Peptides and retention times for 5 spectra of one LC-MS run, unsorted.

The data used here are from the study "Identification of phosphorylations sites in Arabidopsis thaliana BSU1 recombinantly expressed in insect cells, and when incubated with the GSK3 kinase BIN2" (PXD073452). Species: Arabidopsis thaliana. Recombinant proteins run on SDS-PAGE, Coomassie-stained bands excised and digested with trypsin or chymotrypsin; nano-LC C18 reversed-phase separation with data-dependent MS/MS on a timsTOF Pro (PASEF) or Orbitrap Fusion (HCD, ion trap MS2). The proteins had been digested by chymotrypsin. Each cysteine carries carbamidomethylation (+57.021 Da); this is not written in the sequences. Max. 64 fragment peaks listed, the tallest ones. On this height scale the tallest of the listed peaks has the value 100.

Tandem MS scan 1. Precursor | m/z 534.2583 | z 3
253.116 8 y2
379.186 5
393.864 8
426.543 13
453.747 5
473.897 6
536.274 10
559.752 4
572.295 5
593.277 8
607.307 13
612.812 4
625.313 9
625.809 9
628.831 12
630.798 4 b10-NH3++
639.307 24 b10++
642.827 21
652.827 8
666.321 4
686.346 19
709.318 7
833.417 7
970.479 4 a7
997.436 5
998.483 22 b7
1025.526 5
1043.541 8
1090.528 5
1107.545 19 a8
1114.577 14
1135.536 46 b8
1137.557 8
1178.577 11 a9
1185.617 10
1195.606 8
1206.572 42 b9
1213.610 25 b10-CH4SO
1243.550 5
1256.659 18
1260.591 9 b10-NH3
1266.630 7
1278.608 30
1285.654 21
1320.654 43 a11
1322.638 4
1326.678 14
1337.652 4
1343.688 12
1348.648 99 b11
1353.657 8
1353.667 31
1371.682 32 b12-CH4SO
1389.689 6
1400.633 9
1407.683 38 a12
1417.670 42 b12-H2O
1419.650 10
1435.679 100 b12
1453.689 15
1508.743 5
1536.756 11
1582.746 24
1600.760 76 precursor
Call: QLM(ox)RRCHHAAASF (prob. 95%)
Recorded at 21.7 min

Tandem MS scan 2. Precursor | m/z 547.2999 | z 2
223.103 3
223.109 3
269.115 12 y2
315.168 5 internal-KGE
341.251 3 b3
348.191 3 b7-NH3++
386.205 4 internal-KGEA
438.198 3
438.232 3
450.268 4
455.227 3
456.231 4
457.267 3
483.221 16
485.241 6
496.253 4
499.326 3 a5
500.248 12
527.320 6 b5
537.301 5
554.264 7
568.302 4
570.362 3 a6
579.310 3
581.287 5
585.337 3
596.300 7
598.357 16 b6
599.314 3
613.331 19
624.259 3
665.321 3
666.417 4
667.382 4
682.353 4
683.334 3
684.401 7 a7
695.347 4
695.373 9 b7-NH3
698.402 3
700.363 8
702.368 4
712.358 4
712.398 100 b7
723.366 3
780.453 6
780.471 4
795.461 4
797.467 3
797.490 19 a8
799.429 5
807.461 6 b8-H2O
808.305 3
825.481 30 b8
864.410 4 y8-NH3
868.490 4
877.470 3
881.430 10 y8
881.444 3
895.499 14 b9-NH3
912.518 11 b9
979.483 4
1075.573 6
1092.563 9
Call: LVKGEANISY (prob. 99%)
Recorded at 30.3 min

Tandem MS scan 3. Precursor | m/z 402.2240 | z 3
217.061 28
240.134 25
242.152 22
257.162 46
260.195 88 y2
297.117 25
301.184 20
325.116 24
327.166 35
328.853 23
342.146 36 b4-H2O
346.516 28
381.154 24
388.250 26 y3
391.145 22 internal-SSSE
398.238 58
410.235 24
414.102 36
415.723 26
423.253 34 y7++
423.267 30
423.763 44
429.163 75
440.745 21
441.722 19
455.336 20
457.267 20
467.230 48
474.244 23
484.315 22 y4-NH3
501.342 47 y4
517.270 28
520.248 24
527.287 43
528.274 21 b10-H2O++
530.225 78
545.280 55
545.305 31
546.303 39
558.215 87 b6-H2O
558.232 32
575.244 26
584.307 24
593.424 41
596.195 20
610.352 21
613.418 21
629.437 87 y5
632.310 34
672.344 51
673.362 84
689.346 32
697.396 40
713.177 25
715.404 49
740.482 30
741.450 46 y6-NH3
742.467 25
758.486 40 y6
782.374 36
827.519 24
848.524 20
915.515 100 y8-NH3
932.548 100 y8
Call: QGSSSEKIQKL (prob. 99%)
Recorded at 25.4 min

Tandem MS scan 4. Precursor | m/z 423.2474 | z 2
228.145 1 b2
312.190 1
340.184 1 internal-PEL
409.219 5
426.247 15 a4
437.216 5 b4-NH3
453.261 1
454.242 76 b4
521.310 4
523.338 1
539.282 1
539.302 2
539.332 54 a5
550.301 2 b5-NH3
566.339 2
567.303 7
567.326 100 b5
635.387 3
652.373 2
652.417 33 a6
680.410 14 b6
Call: RAPELIF (prob. 98%)
Recorded at 43.3 min

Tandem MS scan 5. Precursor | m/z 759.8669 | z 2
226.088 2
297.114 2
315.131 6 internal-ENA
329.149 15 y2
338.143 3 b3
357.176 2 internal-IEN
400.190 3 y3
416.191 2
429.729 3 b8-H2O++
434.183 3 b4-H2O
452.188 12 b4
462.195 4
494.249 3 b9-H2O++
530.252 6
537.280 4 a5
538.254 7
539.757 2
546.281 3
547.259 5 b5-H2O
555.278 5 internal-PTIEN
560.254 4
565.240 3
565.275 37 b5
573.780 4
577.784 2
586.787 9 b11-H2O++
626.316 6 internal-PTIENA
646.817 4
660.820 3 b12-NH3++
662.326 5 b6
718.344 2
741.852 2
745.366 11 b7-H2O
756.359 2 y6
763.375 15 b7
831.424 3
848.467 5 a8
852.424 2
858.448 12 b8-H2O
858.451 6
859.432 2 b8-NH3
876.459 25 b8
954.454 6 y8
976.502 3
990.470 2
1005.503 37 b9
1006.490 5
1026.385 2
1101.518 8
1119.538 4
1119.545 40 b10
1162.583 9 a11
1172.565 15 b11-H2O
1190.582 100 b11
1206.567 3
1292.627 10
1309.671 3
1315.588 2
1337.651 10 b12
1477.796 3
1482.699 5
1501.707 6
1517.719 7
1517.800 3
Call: EAHNLPTIENAFY (prob. 99%)
Recorded at 44.3 min